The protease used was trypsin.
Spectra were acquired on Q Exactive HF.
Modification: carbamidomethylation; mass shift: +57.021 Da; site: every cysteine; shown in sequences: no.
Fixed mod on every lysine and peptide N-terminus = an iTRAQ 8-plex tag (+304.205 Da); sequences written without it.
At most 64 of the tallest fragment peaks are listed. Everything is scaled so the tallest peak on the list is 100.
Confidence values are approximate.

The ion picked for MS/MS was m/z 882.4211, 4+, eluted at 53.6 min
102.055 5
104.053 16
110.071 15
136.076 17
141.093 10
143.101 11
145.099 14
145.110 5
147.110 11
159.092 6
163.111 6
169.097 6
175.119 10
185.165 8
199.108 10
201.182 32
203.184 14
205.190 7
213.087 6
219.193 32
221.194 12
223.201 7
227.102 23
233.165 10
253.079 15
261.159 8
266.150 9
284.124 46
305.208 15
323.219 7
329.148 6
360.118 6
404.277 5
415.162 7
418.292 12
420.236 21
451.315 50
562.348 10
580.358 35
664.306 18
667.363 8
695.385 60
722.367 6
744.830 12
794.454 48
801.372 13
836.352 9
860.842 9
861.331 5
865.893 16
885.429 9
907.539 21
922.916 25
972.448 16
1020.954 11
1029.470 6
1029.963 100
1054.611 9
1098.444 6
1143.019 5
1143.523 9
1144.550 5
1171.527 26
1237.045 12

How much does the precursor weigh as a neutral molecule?
3525.655 Da [(m/z − 1.00728) × 4].

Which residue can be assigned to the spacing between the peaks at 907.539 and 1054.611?
A difference of 147.072 is observed; it matches phenylalanine (F), residue mass 147.068.

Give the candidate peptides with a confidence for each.
DEDGDFDRYALENVDPEGMFLVDEK
Probability correct: 99%

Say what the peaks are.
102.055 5 E immonium
104.053 16 M immonium
110.071 15 none
136.076 17 Y immonium
141.093 10 none
143.101 11 none
145.099 14 none
145.110 5 none
147.110 11 none
159.092 6 none
163.111 6 none
169.097 6 none
175.119 10 none
185.165 8 none
199.108 10 int. PE-CO
201.182 32 none
203.184 14 none
205.190 7 none
213.087 6 int. DP
219.193 32 none
221.194 12 none
223.201 7 none
227.102 23 int. PE
233.165 10 int. FL-CO
253.079 15 none
261.159 8 int. FL
266.150 9 none
284.124 46 int. PEG
305.208 15 none
323.219 7 none
329.148 6 none
360.118 6 none
404.277 5 none
415.162 7 int. PEGM
418.292 12 none
420.236 21 b1
451.315 50 y1
562.348 10 y2-H2O
580.358 35 y2
664.306 18 b3
667.363 8 none
695.385 60 y3
722.367 6 none
744.830 12 b10^2+
794.454 48 y4
801.372 13 b11^2+
836.352 9 b5
860.842 9 none
861.331 5 none
865.893 16 b12^2+
885.429 9 none
907.539 21 y5
922.916 25 b13^2+
972.448 16 b14^2+
1020.954 11 b15-H2O^2+
1029.470 6 none
1029.963 100 b15^2+
1054.611 9 y6
1098.444 6 b7
1143.019 5 b17^2+
1143.523 9 b17^2+ isotope
1144.550 5 none
1171.527 26 b18^2+
1237.045 12 b19^2+

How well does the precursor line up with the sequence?
The computed m/z is 882.4250; the error is therefore -4.4 ppm.

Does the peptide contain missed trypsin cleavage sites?
1 (after R8).

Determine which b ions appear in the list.
b1, b3, b5, b7, b10, b11, b12, b13, b14, b15, b17, b18 and b19.